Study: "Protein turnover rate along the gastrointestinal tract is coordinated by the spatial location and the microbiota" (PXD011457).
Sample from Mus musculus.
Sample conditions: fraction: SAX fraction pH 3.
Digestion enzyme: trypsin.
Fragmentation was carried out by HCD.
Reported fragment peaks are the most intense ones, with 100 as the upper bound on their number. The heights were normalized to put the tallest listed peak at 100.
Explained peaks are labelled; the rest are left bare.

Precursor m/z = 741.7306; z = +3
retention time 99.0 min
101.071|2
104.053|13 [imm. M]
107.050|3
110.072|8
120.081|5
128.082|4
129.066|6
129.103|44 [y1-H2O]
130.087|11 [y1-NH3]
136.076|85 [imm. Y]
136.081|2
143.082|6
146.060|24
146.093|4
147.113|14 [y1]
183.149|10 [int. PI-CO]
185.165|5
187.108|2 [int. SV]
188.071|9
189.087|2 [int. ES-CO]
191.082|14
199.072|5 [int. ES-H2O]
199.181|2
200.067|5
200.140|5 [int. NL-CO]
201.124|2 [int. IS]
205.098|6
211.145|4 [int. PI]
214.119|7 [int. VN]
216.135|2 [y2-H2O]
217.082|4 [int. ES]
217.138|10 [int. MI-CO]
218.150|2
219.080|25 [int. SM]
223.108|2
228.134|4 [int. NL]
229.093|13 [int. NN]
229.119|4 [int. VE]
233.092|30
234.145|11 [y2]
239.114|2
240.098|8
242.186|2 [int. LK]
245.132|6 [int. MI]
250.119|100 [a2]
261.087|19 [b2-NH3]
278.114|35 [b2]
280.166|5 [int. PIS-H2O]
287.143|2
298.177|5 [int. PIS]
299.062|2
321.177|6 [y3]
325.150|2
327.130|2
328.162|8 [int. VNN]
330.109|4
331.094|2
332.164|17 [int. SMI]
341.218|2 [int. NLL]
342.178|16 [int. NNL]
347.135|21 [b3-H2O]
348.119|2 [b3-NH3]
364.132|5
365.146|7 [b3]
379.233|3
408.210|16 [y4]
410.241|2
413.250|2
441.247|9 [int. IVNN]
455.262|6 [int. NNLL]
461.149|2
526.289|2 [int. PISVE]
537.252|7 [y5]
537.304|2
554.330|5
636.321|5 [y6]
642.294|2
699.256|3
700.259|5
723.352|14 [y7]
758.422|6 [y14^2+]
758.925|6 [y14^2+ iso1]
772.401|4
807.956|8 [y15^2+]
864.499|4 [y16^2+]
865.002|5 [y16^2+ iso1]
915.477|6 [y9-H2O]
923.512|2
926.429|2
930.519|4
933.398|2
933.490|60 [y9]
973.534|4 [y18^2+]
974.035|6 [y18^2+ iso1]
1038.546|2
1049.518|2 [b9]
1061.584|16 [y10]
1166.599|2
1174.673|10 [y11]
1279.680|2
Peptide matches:
#1 NYSMIVNNLLKPISVESSSK - 0.99
Modified residues: none | Elemental formula: C97H163N25O32S | Monoisotopic mass: 2222.1617 Da | Precursor error: +3.7 ppm | Cleavages seen: 15 of 19 | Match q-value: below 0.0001 | Order taken from the database: N1-Y2, N7-L9, P12-I13